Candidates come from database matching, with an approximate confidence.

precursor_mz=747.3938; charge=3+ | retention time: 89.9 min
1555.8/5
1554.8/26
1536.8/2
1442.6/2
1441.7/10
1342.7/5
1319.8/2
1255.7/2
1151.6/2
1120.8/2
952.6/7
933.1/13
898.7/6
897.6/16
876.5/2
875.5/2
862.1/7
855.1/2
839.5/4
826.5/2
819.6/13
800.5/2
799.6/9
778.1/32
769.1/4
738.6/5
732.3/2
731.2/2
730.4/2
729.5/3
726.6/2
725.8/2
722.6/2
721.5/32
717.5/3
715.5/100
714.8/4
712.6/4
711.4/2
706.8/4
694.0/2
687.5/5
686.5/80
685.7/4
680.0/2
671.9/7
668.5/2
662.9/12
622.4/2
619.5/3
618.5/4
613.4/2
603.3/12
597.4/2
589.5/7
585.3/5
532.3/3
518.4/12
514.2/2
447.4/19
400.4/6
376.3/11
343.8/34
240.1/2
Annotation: 376.3 y1; 447.4 y2; 518.4 y3; 589.5 y4; 686.5 y5; 343.8 y5(2+); 799.6 y6; 819.6 y14(2+); 855.1 y15(2+); 532.3 b5; 603.3 b6; 1342.7 b13; 671.9 b13(2+); 1441.7 b14; 1554.8 b15; 778.1 b15(2+); 826.5 b16(2+); 862.1 b17(2+); 897.6 b18(2+); 933.1 b19(2+); 585.3 b6-H2O; 662.9 b13-H2O(2+); 769.1 b15-H2O(2+); 721.5 y12(2+) or b14(2+); 687.5 y5 isotope; 800.5 y6 isotope; 1442.6 b14 isotope; 1555.8 b15 isotope
Best match: EESADAPVDQNSVVIPAAAK[+229.1629] - 0.99
Modified residues: a TMT 6/10/11-plex tag on K20
Molecular formula: C93[13C]4H159N24[15N]O35
Theoretical neutral mass: 2239.1535 Da
Share of listed intensity explained: 66%
Cleavages seen: 9 of 19
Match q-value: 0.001
Protein: A-kinase anchor protein 13 (AKAP13, Q12802)
Species: Homo sapiens
Neutral mass: 2239.160 Da
Order taken from the database: E1-D5, P7-V13

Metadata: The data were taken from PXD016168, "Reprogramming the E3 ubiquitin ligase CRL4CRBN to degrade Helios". The sample was obtained from Homo sapiens. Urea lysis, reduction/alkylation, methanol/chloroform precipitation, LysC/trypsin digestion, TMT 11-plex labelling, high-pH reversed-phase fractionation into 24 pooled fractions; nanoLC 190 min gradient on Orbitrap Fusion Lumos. Sample details: run type: fraction series; strain: Jurkat; material: cells; health: T-cell acute lymphoblastic leukemia cell line; time: 4 hours; tmt channels: vehicle (DMSO) x3, ALV1 1 µM, ALV2 1 µM; fraction: 20. Digestion: trypsin. Measured on Orbitrap Fusion Lumos (CID). Fragment masses are of low resolution, good to about 0.5 m/z.